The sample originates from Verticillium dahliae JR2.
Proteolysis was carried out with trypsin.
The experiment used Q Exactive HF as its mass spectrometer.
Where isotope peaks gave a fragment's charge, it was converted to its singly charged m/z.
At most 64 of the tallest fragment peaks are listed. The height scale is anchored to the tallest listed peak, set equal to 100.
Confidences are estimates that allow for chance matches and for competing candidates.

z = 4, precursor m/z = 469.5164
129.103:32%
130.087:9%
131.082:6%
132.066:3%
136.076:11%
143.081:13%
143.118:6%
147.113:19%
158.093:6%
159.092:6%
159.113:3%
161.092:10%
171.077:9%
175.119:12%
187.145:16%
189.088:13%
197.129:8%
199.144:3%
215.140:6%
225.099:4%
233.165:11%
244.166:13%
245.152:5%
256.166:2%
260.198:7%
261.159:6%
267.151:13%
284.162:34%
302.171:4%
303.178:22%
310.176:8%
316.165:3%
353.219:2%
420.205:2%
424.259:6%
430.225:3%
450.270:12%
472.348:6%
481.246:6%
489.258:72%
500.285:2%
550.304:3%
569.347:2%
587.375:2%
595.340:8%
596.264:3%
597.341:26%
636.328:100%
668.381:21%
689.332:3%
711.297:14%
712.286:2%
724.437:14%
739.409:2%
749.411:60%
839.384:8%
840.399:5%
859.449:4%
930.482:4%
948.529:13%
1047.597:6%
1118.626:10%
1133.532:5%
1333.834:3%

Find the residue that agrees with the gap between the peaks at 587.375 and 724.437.
Difference 137.062, in line with histidine (H) (residue mass 137.059).

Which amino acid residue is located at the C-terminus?
The residue is lysine (K).

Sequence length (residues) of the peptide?
Residue count: 17.

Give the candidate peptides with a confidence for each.
ELKPFAAAVSHHDVLLK, 0.99

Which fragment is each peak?
y1-H2O at 129.10, y1-NH3 at 130.09, y1 at 147.11, y3++ at 187.15, a2 at 215.14, y2 at 260.20, PFA internal at 316.17, b3-H2O at 353.22, b4-H2O at 450.27, y4 at 472.35, y5 at 587.38, y11++ at 595.34, b5-H2O at 597.34, b12-NH3++ at 636.33, b6-H2O at 668.38, y6 at 724.44, b7-H2O at 739.41, y8 at 948.53, y9 at 1047.60, y10 at 1118.63

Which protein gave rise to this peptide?
serine--tRNA ligase (BJF96_g4712, A0A2J8DV40), residues 137 to 153.

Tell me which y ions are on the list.
y1, y2, y3, y4, y5, y6, y8, y9, y10 and y11.